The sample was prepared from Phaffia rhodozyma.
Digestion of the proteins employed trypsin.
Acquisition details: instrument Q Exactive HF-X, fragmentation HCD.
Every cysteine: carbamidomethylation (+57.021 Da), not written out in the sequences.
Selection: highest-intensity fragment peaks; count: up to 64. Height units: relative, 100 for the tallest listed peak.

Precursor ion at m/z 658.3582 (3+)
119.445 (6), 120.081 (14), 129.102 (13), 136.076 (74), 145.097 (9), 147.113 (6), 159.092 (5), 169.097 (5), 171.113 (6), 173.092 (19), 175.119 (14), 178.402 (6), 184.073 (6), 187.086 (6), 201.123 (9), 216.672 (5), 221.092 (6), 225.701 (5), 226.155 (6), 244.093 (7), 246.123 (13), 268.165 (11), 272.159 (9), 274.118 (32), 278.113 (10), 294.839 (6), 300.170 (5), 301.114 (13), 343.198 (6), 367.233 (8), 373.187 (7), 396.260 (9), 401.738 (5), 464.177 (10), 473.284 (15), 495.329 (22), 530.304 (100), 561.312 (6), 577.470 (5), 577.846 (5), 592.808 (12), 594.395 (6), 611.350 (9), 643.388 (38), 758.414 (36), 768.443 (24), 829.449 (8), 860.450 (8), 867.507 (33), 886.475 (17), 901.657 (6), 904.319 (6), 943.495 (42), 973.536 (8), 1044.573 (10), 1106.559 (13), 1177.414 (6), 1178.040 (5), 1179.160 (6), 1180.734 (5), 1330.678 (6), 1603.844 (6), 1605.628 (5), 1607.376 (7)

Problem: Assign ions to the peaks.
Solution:
530.304,y5
136.076,Imm-Y
943.495,y10
643.388,y6
758.414,y7
867.507,b8
274.118,b2
768.443,b7
886.475,y9
473.284,y4
175.119,y1
1106.559,y11
246.123,a2
301.114,int(GGAD)
268.165,int(PAV)
278.113,int(YGG)
396.260,int(VKPA)
829.449,y8
367.233,int(PAVV)
244.093,int(GAD)
373.187,b3
221.092,int(YG)
171.113,int(AV)
226.155,int(KP)
1330.678,b13
159.092,Imm-W
169.097,int(PA)

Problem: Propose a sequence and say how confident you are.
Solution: SWVKPAVVYGGADIGGQLR - 99%

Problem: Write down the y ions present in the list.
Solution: y1, y4, y5, y6, y7, y8, y9, y10 and y11.

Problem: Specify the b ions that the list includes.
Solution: b2, b3, b7, b8 and b13.

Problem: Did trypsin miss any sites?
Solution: No missed sites.

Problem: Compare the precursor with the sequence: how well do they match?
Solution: The calculated m/z comes out at 658.3583, for an error of -0.1 ppm.